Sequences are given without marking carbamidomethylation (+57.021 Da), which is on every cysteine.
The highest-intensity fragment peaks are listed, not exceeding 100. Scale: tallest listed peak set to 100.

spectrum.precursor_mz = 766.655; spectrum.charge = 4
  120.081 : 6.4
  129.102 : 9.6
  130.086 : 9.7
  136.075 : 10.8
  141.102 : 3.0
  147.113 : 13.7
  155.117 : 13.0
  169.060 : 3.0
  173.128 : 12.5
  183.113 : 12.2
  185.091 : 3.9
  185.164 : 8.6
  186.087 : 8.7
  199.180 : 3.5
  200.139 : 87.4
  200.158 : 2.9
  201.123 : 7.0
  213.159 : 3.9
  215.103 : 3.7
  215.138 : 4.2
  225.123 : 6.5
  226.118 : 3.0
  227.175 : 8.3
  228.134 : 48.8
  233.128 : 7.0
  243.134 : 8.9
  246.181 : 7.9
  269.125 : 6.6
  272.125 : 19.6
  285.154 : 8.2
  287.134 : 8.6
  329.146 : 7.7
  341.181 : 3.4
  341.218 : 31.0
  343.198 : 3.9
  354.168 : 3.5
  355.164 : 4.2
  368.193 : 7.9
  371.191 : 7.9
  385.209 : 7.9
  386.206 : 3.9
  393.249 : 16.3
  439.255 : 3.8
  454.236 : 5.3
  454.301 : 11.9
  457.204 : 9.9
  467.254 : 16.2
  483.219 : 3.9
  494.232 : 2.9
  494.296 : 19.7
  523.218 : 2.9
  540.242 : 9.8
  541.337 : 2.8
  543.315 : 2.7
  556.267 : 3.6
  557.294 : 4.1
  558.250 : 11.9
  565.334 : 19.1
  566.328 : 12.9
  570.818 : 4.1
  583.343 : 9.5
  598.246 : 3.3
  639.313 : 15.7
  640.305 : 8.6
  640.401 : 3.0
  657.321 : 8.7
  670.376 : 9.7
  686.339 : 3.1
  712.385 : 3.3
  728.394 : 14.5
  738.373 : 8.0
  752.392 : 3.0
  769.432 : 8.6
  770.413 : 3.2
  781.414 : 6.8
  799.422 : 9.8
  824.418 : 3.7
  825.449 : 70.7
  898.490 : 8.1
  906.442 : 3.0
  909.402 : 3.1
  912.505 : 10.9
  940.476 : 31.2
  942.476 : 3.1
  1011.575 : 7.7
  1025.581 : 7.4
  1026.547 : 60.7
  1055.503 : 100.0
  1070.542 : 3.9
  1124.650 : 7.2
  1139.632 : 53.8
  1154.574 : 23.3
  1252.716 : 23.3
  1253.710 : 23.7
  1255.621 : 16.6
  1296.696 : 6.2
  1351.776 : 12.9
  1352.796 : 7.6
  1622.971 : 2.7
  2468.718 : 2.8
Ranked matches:
  NIILEEGKEILVGDVGQTVDDPYATFVK at M+1 - strong, 90%
Modified residues: none
Share of listed intensity explained: 74%
Backbone bonds with an ion: 20 of 27
From protein: Cofilin-1 (CFL1, P23528)
Species: Homo sapiens
Neutral mass: 3062.591 Da (M+1 peak)
Order not shown by the fragments: N1-I2, G7-E9, G13-Q17
Matched peaks: 147.113 is y1, 246.181 is y2, 393.249 is y3, 494.296 is y4, 565.334 is y5, 728.394 is y6, 825.449 is y7, 940.476 is y8, 1055.503 is y9, 1154.574 is y10, 1255.621 is y11, 228.134 is b2, 341.218 is b3, 454.301 is b4, 583.343 is b5, 712.385 is b6, 1026.547 is b9, 1139.632 is b10, 1252.716 is b11, 1351.776 is b12, 129.102 is y1-H2O, 130.086 is y1-NH3, 200.139 is a2, 173.128 is internal TV-CO, 183.113 is internal TV-H2O, 185.164 is internal LV-CO, 186.087 is internal GQ, 199.180 is internal II-CO, 201.123 is internal TV, 213.159 is internal LV, 215.103 is internal DV, 215.138 is internal LE-CO, 225.123 is internal LE-H2O, 227.175 is internal II, 243.134 is internal LE, 269.125 is internal GQT-H2O, 272.125 is internal VGD, 285.154 is internal VGQ, 287.134 is internal GQT, 329.146 is internal GDVG, 371.191 is internal VGDV, 385.209 is internal LVGD, 386.206 is internal VGQT, 483.219 is internal YATF, 120.081 is imm F, 136.075 is imm Y, 1253.710 is b11 13C

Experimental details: The material is from Homo sapiens. Proteins were cut into peptides with trypsin. The data were collected using HCD fragmentation.